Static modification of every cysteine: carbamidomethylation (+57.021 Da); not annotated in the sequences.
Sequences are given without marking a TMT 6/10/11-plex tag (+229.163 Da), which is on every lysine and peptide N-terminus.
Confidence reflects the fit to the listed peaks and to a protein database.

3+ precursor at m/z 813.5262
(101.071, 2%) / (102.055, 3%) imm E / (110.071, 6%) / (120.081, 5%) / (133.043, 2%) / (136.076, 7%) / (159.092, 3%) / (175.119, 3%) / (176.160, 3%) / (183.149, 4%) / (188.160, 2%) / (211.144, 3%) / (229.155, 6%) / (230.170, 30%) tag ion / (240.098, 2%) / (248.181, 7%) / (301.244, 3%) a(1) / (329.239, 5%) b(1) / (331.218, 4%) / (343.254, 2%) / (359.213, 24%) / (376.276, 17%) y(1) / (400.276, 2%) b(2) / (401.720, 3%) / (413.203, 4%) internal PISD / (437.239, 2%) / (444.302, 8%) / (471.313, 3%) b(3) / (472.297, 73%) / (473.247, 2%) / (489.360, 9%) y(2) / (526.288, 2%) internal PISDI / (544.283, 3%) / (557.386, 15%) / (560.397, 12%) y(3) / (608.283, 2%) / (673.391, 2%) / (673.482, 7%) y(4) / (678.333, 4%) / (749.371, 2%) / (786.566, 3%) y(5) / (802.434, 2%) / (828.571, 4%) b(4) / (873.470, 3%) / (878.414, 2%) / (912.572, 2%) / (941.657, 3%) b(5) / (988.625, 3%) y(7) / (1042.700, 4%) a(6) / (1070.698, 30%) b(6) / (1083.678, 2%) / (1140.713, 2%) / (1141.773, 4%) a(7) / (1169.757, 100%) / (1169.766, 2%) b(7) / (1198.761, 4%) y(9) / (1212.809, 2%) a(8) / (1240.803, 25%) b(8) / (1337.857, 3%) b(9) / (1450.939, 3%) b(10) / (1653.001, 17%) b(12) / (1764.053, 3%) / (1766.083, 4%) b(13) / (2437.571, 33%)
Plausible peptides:
* VAAKLEVAPISDIIAIK (prob. 99%)
Mods: only the fixed ones
Calculated monoisotopic mass: 2437.5492 Da
Mass error: +3.1 ppm
Cleavages seen: 15 of 16
From protein: Electron transfer flavoprotein subunit alpha, mitochondrial (ETFA, P13804)
Taxon: Homo sapiens
Measured neutral mass: 2437.557 Da

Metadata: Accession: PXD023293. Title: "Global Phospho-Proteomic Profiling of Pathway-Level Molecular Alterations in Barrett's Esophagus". Material from Homo sapiens was analysed. Experimental condition: material: esophageal biopsy; multiplexed: Barrett's esophagus, paired adjacent normal and non-Barrett's control biopsies. The sample was digested using trypsin. Which instrument? Q Exactive HF-X. Where isotope peaks gave a fragment's charge, it was converted to its singly charged m/z.